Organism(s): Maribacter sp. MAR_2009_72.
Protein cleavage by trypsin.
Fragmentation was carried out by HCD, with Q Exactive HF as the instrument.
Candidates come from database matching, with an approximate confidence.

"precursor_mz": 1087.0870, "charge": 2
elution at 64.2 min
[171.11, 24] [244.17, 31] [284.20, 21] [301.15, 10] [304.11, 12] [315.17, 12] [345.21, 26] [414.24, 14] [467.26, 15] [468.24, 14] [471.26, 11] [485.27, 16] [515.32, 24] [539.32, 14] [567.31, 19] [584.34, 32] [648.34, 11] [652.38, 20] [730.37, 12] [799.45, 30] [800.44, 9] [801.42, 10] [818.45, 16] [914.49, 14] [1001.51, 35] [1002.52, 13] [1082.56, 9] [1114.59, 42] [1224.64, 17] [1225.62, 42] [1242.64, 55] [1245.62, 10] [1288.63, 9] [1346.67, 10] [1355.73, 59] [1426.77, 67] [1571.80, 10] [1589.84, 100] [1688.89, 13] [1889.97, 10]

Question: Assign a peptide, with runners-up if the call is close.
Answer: AVLSNVYAIQLSDFHGITPK (high, 99%)

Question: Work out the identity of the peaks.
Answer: 244.17 -> y2; 345.21 -> y3; 515.32 -> y5; 652.38 -> y6; 799.45 -> y7; 1001.51 -> y9; 1114.59 -> y10; 1242.64 -> y11; 1355.73 -> y12; 1426.77 -> y13; 1589.84 -> y14; 1688.89 -> y15; 1889.97 -> y17; 171.11 -> b2; 284.20 -> b3; 485.27 -> b5; 584.34 -> b6; 818.45 -> b8; 1224.64 -> y11-H2O; 1225.62 -> y11-NH3; 467.26 -> b5-H2O; 468.24 -> b5-NH3; 567.31 -> b6-NH3; 730.37 -> b7-NH3; 800.44 -> b8-H2O; 801.42 -> b8-NH3; 301.15 -> int SNV; 315.17 -> int LSN; 414.24 -> int VLSN